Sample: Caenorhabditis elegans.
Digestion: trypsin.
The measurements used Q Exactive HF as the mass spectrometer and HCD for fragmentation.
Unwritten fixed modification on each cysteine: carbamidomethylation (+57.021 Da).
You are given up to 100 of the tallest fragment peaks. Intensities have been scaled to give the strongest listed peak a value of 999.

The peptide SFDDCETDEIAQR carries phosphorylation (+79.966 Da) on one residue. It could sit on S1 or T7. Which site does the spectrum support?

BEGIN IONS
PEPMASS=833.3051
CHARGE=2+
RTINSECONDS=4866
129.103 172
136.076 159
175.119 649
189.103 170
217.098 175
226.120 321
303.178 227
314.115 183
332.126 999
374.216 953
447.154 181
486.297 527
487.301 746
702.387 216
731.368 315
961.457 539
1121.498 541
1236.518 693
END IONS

ion(s): y8 at 961.457, y9 at 1121.498 and y10 at 1236.518 | fits: S1 | does not fit: T7. The modification sits at S1, so the peptide is S[+79.9663]FDDCETDEIAQR.

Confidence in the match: 99%
Fragment matches: [(175.119, "y1"), (303.178, "y2"), (374.216, "y3"), (487.301, "y4"), (731.368, "y6"), (961.457, "y8"), (1121.498, "y9"), (1236.518, "y10"), (217.098, "b2-98"), (332.126, "b3-98"), (447.154, "b4-98")]